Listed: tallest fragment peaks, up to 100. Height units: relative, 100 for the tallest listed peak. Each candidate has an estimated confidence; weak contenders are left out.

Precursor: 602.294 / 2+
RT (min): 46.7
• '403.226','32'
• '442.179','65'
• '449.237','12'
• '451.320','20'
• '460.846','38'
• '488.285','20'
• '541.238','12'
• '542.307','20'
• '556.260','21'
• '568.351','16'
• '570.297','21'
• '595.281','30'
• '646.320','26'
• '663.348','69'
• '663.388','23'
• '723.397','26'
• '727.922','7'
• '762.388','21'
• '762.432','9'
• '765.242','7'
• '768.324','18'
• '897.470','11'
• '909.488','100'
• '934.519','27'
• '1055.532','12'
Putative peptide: M[+15.9949]FFVPYLDR
Estimated confidence: 99%
PTMs: oxidation on M1; Elemental formula: C58H82N12O14S; Matched intensity: 49%; From protein: Glycine--tRNA ligase beta subunit (glyS, A0A0H3C804); Protein's organism: Caulobacter vibrioides; Order not fixed by the main ion series: M1-F2, P5-Y6, L7-R9
Matched peaks: 909.488 -> y7 | 663.348 -> y5 | 442.179 -> b3 | 403.226 -> y3 | 646.320 -> y5-NH3 | 570.297 -> precursor-CH4SO(2+) | 541.238 -> b4

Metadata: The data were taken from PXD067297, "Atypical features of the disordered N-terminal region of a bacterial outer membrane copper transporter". organism=Caulobacter vibrioides NA1000. Sample details: strain: NA1000; medium: PYE. The enzyme used for digestion was trypsin. Instrument: timsTOF Pro.